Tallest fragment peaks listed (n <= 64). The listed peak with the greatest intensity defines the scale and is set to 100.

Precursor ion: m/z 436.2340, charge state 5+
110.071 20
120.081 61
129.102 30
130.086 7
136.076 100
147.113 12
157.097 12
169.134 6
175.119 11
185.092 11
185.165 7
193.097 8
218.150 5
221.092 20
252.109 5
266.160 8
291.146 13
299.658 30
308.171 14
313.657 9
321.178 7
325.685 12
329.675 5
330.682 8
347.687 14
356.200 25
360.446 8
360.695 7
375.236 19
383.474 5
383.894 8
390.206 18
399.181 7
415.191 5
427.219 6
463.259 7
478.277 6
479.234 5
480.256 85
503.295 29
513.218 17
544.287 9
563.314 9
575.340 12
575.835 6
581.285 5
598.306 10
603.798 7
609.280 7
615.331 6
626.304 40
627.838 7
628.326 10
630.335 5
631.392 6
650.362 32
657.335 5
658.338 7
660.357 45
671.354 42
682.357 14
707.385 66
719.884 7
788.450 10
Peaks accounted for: y1 +K at 147.113, y3 +SS at 321.178, y6 +PEL at 660.357, y6^2 at 330.682, y7 +K at 788.450, y8^2 +H at 463.259, y11^2 +ETV at 627.838, y12^2 +S at 671.354, y13^2 +P at 719.884, y13^3 at 480.256, b3 +FNH at 399.181, b4 +N at 513.218, b5 +L at 626.304, b5^2 at 313.657, y1-18 at 129.102, y1-17 at 130.086, b5-17 at 609.280, a5 at 598.306, internal-LPSE at 427.219, internal-HNLL at 478.277, internal-NHNL at 479.234, immonium H at 110.071, immonium F at 120.081
Assignment: FNHNLLPSETVHKPELSSK (prob. 99%)
Modified residues: none | Chemical formula: C97H153N27O30 | Backbone bonds with an ion: 11 of 18 | From protein: Tight junction protein 1 (Tjp1, P39447) | Organism: Mus musculus | Residues whose order the peaks leave open: F1-H3, E9-V11, P14-L16
Further peaks fit a co-eluting peptide: YGFQSLR/2 at m/z 435.73, with y1 at 175.119, b2 at 221.092, y3 at 375.236, y4 at 503.295, y5 at 650.362, y6 at 707.385

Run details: The specimen is from Mus musculus. The sample: material: primary myoblasts; genotype: floxed control (Tnf flox); time: 2 days differentiation; extract: nuclear protein fraction. Peptides were generated by digestion with trypsin. The measurements used Orbitrap Exploris 480 as the mass spectrometer and HCD for fragmentation.